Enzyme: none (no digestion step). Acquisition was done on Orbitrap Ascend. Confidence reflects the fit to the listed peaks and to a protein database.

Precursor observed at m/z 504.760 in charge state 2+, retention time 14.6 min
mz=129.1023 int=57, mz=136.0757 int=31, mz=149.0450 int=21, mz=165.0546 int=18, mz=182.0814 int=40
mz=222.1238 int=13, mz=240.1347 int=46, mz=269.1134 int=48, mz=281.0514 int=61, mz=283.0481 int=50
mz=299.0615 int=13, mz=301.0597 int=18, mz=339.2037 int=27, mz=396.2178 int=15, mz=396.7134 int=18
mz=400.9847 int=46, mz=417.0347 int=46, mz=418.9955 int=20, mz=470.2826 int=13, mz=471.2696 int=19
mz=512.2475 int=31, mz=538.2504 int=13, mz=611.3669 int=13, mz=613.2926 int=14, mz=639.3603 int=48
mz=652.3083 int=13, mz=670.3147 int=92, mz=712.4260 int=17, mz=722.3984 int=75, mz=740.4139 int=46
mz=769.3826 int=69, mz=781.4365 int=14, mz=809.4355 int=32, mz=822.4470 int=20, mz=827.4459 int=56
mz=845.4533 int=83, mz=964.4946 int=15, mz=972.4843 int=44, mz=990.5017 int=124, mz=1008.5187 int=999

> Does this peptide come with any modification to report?
Yes, it carries cyclisation to pyroglutamate on the N-terminus.

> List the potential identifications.
[Gln->pyro-Glu]-QKVGTSSRY
Match probability: 95%

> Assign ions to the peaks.
136.08 = Y immonium, 182.08 = y1, 222.12 = b2-H2O, 240.13 = b2, 339.20 = b3, 396.22 = b4, 512.25 = y4, 613.29 = y5, 652.31 = y6-H2O, 670.31 = y6, 769.38 = y7, 809.44 = b8-H2O, 827.45 = b8, 1008.52 = p

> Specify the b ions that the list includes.
b2, b3, b4 and b8.